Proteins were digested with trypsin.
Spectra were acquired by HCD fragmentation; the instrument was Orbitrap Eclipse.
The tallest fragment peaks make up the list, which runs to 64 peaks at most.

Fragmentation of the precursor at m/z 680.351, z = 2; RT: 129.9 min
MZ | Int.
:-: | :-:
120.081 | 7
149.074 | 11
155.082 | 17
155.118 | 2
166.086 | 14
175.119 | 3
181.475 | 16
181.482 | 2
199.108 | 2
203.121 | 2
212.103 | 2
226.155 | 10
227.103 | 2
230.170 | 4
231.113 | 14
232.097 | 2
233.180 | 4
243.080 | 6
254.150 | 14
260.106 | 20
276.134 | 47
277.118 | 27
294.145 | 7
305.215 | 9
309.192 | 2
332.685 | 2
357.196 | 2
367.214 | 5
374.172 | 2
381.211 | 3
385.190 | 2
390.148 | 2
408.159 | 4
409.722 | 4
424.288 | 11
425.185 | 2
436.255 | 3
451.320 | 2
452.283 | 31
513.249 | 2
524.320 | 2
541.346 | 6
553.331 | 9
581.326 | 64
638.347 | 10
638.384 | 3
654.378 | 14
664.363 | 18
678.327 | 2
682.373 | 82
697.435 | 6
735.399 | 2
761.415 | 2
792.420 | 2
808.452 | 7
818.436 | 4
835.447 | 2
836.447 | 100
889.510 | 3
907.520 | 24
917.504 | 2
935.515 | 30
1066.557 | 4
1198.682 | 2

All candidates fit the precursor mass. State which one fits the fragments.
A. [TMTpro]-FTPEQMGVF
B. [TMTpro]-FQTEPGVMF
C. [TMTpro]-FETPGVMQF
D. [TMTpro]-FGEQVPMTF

Best fit: C
The b and y ions that match come to 3 for A, 2 for B, 10 for C and 3 for D.

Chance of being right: 99%
Fragment matches: 120.08 imm. F, 155.08 int. PG, 166.09 y1, 199.11 int. TP, 254.15 int. PGV, 260.11 int. MQ, 276.13 y2-H2O, 277.12 y2-NH3, 294.15 y2, 305.22 tag ion, 385.19 int. PGVM, 408.16 y3-NH3, 424.29 a1, 425.19 y3, 452.28 b1, 513.25 int. PGVMQ, 553.33 a2, 581.33 b2, 654.38 a3, 664.36 b3-H2O, 678.33 y6, 682.37 b3, 761.42 b4-H2O, 808.45 a5, 818.44 b5-H2O, 836.45 b5, 907.52 a6, 917.50 b6-H2O, 935.52 b6, 1066.56 b7